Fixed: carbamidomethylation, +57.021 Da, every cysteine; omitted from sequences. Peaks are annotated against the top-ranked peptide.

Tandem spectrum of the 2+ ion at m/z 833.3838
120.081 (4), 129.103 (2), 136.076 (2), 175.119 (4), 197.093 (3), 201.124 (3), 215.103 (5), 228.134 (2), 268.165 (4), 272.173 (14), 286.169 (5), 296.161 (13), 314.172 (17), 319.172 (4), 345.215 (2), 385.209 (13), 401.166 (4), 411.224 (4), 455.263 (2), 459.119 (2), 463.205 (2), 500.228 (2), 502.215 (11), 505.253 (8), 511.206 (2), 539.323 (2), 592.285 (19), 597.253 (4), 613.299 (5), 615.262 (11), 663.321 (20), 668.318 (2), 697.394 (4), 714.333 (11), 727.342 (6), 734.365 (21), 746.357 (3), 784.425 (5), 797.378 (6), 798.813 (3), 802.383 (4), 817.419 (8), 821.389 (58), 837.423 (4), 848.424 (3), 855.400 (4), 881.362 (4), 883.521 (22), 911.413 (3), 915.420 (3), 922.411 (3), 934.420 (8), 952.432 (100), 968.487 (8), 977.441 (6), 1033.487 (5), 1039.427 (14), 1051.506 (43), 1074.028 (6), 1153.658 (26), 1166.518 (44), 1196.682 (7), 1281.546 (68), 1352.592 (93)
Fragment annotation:
mz,ion
175.12,y1 +R
319.17,y3 +GS
505.25,y4 +W
592.29,y5 +S
663.32,y6 +A
734.37,y7 +A
821.39,y8 +S
952.43,y9 +M
1051.51,y10 +V
1166.52,y11 +D
1281.55,y12 +D
1352.59,y13 +A
215.10,b2 +[Acetyl]-AT
314.17,b3 +V
385.21,b4 +A
615.26,b6 +DD
714.33,b7 +V
934.42,y9-H2O
1033.49,y10-H2O
197.09,b2-H2O
296.16,b3-H2O
597.25,b6-H2O
201.12,internal TV
401.17,internal VADD
First choice: [Acetyl]-ATVADDVMSAASWGSR - confident, 99%
Precursor error: +4.0 ppm
Matched intensity: 72%
Bond coverage: 13 of 15
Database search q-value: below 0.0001
Protein: Metal cation transporter, ZIP family protein (BN1205_072990, B9PKE2)
Position in protein: 2-17

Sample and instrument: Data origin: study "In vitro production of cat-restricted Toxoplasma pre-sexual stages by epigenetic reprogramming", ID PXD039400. The study covers Homo sapiens and Toxoplasma gondii RH. Experimental condition: strain: RH AP2XII-1 mAID / AP2XI-2 mAID; material: infected human foreskin fibroblast cells; genotype: AP2XII-1 and AP2XI-2 conditional double knockdown (auxin-inducible degron); treatment: indole-3-acetic acid (AP2 depletion); time: 48 h; medium: DMEM with 10% fetal bovine serum. The protease here was trypsin. Spectrometer: Q Exactive HF.